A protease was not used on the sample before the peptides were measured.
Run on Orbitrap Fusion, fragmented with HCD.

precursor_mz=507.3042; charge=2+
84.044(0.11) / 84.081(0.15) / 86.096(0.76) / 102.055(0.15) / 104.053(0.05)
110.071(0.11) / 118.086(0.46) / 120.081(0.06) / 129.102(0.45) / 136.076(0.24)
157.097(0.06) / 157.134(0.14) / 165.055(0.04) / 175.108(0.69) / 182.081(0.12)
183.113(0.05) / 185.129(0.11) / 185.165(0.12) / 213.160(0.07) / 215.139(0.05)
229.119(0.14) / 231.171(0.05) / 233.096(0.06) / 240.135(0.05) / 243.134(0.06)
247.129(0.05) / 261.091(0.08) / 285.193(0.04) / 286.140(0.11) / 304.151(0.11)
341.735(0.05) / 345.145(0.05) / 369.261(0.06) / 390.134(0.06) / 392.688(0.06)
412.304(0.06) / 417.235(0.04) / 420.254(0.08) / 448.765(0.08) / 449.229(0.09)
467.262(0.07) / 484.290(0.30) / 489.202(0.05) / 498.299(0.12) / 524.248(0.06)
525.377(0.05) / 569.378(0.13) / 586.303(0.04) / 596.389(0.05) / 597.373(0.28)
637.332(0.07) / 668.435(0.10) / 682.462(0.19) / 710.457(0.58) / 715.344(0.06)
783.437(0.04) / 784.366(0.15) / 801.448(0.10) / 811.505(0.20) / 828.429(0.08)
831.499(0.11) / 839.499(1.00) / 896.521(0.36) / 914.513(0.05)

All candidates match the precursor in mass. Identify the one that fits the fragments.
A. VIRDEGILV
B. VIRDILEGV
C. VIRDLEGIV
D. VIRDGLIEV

Answer: B, VIRDILEGV.

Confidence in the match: 99%
Ions assigned: imm E-H2O 84.044, imm L/I 86.096, imm E 102.055, y1 118.086, y2-H2O 157.097, y2 175.108, a2 185.165, b2 213.160, int LE-CO 215.139, int DI 229.119, int LE 243.134, y3-H2O 286.140, y3 304.151, b3 369.261, y4 417.235, b7²⁺ 420.254, b8²⁺ 448.765, b4-NH3 467.262, b4 484.290, p-H2O²⁺ 498.299, a5 569.378, b5 597.373, a6 682.462, b6 710.457, y7-H2O 783.437, y7 801.448, a7 811.505, b7 839.499, b8 896.521